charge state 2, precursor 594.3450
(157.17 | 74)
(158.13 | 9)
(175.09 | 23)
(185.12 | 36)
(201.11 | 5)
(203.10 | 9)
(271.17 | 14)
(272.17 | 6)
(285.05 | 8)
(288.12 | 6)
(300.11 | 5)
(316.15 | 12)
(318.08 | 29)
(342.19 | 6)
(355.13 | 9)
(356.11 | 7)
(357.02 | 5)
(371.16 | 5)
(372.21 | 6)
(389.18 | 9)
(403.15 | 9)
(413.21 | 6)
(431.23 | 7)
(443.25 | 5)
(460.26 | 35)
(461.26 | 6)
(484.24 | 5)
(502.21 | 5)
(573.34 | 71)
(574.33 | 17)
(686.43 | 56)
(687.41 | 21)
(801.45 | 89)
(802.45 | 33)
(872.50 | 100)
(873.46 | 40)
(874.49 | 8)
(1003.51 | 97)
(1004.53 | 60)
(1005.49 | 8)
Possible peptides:
1. AIMADIIATLR - 0.99
Modified residues: none
Calculated monoisotopic mass: 1186.6744 Da
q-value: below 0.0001
Protein's organism: Trichodesmium erythraeum
Measured neutral mass: 1186.675 Da
Assignments: y8 at 872.50, y9 at 1003.51, y7 at 801.45, a2 at 157.17, y5 at 573.34, y9 M+1 at 1004.53, y6 at 686.43, y8 M+1 at 873.46, b2 at 185.12, y4 at 460.26, y7 M+1 at 802.45, y1 at 175.09, y6 M+1 at 687.41, y5 M+1 at 574.33, y2-NH3 at 271.17, b3 at 316.15, y3 at 389.18, y4 M+1 at 461.26, y3-NH3 at 372.21, b5 at 502.21, y4-NH3 at 443.25, b5-H2O at 484.24, y3-H2O at 371.16

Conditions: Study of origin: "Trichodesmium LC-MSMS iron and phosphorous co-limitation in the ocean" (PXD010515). The sample originates from Trichodesmium erythraeum IMS101. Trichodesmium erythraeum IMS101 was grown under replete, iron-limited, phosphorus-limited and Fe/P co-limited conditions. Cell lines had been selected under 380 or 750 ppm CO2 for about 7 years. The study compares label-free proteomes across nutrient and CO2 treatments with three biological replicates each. Experimental condition: strain: IMS101. The enzyme used for digestion was trypsin. Acquired on Orbitrap Fusion. Fragment m/z values are accurate only to about 0.5.